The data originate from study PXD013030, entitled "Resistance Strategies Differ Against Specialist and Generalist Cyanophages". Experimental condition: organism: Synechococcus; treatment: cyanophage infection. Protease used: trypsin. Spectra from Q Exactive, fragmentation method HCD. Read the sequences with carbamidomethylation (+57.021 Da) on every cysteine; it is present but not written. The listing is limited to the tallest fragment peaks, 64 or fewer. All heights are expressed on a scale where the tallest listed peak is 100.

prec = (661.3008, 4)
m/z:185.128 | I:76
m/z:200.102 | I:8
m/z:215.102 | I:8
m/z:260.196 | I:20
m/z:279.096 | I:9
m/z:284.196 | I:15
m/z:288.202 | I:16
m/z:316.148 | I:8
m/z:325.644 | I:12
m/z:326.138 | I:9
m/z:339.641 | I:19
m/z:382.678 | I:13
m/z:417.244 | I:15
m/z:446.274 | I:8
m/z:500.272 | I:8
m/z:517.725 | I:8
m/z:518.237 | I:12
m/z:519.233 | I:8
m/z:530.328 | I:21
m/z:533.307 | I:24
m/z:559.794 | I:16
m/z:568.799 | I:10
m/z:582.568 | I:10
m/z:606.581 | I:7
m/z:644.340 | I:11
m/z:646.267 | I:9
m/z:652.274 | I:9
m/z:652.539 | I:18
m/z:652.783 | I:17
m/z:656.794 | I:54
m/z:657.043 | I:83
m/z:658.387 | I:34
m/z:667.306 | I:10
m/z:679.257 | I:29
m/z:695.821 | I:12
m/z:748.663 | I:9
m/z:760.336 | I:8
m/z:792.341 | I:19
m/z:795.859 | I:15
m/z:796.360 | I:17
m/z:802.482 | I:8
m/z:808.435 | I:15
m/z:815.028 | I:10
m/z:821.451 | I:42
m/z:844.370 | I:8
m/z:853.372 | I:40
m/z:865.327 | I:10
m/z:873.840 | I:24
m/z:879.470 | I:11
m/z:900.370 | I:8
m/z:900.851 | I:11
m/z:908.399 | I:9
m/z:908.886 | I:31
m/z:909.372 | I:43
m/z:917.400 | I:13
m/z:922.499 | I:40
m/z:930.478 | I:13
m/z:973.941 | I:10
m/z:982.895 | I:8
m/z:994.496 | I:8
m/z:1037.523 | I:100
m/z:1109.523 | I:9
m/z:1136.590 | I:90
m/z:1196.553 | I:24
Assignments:
y2: 260.196
y3: 446.274
y4: 533.307
y6: 808.435
y7: 879.470
y8: 994.496
y9: 1109.523
y10: 1196.553
y11++: 667.306
y12++: 695.821
y13++: 760.336
y14++: 795.859
y15++: 853.372
y16++: 917.400
y17++: 973.941
y19+++: 748.663
y21+++: 815.028
b2: 200.102
y5-NH3: 644.340
y15-H2O++: 844.370
y16-H2O++: 908.399
b5-NH3: 519.233
b6-NH3: 679.257
b6-H2O++: 339.641
b7-NH3: 792.341
b9-H2O++: 517.725
b16-NH3++: 873.840
b18-NH3++: 982.895
precursor-H2O++++: 656.794
precursor-NH3++++: 657.043
y14++ isotope: 796.360
Possible peptides: {"QAAQHCLQDAEGHSDDAFQSWLK": "90%"}
Chemical formula: C112H164N34O39S | Calculated mass: 2641.1616 Da | Mass error: +4.7 ppm | Cleavages seen: 17 of 22 | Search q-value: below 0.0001 | Observed mass: 2641.174 Da
Probable second peptide in the scan: AIVDTYQLEIR, charge 2, m/z 660.86; its peaks: b2 185.128, b3 284.196, y2 288.202, y3 417.244, b5 500.272, y4 530.328, y5 658.387, y6 821.451, y7 922.499, y8 1037.523, y9 1136.590